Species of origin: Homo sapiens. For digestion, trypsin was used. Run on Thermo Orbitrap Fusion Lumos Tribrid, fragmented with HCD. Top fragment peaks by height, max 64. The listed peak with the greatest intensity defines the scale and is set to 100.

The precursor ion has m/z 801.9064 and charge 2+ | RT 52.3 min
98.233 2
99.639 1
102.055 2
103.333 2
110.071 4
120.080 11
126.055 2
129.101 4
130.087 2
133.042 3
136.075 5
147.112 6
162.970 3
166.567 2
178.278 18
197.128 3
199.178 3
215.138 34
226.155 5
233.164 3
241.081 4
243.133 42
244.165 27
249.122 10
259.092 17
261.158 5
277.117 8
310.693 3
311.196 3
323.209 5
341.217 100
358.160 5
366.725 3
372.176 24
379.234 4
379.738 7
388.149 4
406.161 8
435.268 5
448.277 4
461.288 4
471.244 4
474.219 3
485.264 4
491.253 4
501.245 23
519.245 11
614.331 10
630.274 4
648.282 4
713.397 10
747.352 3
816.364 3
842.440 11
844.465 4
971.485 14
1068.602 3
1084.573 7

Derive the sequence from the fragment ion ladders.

At charge 2+, a precursor m/z of 801.9064 gives a neutral mass of 1601.798 Da.

y ions, from the C-terminus, starting at water plus a proton (19.018):
y1 147.112: +128.094 = K
y2 244.165: +97.053 = P
y3 341.217: +97.052 = P
y4 501.245: +160.028 = C(+57.02)
y5 614.331: +113.086 = L/I
y6 713.397: +99.066 = V
y7 842.440: +129.043 = E
y8 971.485: +129.045 = E
y9 1084.573: +113.088 = L/I
Spacing between the final y ion and MH+: 518.23 = an open gap

b ladder as read from the N-terminus, with a proton (1.007) as the base:
b2 243.133: +242.126 = a gap that may be E + L/I, or K + N (this step gives no order)
b3 372.176: +129.043 = E
b4 519.245: +147.069 = F

The steps fix [242.126]EFLEEVLC(+57.02)PPK, where a mass stands for residues that they leave open. I and L are not distinguished.

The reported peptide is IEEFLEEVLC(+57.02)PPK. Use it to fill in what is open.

The gap of 242.126 is IE, calculated 242.127.
Peptide mass: 1601.801 Da (calculated).

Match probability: 0.99
Interpreted peaks: 102.055: imm(E), 120.080: imm(F), 129.101: y1-18, 130.087: y1-17, 133.042: imm(C(cam)), 147.112: y1, 215.138: a2, 226.155: y2-18, 233.164: internal FL-28, 241.081: internal EE-18, 243.133: b2, 244.165: y2, 249.122: internal EF-28, 259.092: internal EE, 261.158: internal FL, 277.117: internal EF, 323.209: y3-18, 341.217: y3, 358.160: internal EEV, 372.176: b3, 388.149: internal EEF-18, 406.161: internal EEF, 471.244: internal LEEV, 501.245: y4, 519.245: b4, 614.331: y5, 713.397: y6, 842.440: y7, 971.485: y8, 1084.573: y9